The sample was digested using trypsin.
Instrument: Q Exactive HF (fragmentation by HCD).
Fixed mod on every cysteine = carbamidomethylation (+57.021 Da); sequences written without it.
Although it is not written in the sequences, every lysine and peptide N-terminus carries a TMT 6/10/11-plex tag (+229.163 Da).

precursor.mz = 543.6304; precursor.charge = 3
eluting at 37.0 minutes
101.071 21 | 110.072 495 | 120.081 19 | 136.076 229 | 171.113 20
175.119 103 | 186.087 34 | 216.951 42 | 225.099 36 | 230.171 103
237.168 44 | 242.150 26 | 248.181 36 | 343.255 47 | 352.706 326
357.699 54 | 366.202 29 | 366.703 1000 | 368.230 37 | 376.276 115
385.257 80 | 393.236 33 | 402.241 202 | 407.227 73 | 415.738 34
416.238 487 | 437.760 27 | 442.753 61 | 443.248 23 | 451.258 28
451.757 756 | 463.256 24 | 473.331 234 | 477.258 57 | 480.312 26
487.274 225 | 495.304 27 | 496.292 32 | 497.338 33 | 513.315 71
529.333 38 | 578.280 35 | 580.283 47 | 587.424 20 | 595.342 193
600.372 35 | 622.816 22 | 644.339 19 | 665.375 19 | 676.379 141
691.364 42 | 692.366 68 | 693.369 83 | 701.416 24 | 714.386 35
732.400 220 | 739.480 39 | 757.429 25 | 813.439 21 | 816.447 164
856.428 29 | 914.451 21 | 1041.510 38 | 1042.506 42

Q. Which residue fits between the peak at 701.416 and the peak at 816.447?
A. Spacing 115.031 -> aspartate (D), residue mass 115.027.

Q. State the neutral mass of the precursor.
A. 1627.869 Da, which is the difference m/z − 1.00728 multiplied by 3.

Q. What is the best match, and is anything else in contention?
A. LWATDHYQPLR, very high, 99%

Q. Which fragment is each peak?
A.
mz,ion
110.072,immonium H
136.076,immonium Y
816.447,b5
676.379,y5
175.119,y1
230.171,intact tag
385.257,y3
407.227,y6++
513.315,y4
477.258,b6++
343.255,b1
529.333,b2
368.230,y3-NH3
600.372,b3
496.292,y4-NH3
495.304,y4-H2O
701.416,b4
622.816,b8++
813.439,y6
101.071,immonium Q

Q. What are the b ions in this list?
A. b1, b2, b3, b4, b5, b6 and b8.

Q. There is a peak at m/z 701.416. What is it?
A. That peak, m/z 701.416, is b4: the first 4 residues (LWAT), charge 1+.

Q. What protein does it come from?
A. Transcription initiation factor TFIID subunit 5 (Taf5, A6JHP4), residues 609 to 619.

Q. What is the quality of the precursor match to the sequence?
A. Against the calculated m/z of 543.6297, the error is +1.2 ppm.